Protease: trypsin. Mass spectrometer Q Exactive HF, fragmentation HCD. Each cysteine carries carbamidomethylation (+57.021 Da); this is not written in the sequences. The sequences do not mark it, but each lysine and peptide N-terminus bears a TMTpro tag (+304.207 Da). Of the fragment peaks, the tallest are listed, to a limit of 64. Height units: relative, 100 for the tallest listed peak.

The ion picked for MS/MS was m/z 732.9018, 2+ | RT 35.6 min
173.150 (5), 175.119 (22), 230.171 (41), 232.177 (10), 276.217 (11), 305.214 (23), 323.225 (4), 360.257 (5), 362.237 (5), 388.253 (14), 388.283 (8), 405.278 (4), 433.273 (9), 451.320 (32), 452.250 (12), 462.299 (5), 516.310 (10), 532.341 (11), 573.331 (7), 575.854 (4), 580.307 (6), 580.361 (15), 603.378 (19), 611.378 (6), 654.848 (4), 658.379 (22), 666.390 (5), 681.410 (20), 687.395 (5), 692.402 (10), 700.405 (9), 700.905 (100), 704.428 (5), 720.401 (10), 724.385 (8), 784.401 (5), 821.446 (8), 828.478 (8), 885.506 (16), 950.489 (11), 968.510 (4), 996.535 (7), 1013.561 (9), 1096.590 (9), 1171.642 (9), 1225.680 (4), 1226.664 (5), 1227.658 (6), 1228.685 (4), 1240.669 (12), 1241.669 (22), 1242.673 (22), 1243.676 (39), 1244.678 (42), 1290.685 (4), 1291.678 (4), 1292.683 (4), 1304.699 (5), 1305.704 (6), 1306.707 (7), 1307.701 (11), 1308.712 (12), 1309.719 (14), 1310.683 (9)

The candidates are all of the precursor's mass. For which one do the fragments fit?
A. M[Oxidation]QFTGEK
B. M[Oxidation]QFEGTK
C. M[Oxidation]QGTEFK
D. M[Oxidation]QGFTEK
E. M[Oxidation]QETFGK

Answer: D
Ion matches (b and y): 6 for A, 5 for B, 6 for C, 9 for D and 5 for E.

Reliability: 99%
Matched peaks: 451.320 [y1] | 580.361 [y2] | 681.410 [y3] | 828.478 [y4] | 885.506 [y5] | 1013.561 [y6] | 452.250 [b1] | 580.307 [b2] | 784.401 [b4] | 996.535 [y6-17] | 516.310 [b2-64] | 573.331 [b3-64] | 720.401 [b4-64] | 821.446 [b5-64] | 950.489 [b6-64] | 700.905 [precursor-64^2] | 724.385 [precursor-17^2] | 305.214 [tag ion]